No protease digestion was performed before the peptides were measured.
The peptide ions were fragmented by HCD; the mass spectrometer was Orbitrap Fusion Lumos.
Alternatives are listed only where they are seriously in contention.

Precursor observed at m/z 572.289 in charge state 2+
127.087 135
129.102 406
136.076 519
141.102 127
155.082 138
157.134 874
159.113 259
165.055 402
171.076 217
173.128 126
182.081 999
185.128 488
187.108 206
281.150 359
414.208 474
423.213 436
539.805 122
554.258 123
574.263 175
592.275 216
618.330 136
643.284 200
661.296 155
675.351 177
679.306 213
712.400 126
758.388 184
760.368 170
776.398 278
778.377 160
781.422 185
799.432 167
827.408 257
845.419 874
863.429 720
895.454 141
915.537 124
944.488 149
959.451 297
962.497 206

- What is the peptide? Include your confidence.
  {"ALSKM(+15.99)AGTSVY": "99%"}

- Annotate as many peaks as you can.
  m/z 136.076: imm. Y
m/z 157.134: a2
m/z 159.113: internal SV-28
m/z 182.081: y1
m/z 185.128: b2
m/z 187.108: internal SV
m/z 281.150: y2
m/z 423.213: b9-18^2
m/z 618.330: b6
m/z 675.351: b7
m/z 712.400: b8-64
m/z 758.388: b8-18
m/z 776.398: b8
m/z 799.432: b9-64
m/z 845.419: b9-18
m/z 863.429: b9
m/z 895.454: y9-64
m/z 944.488: b10-18
m/z 959.451: y9
m/z 962.497: b10

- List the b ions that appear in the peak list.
  b2, b6, b7, b8, b9 and b10.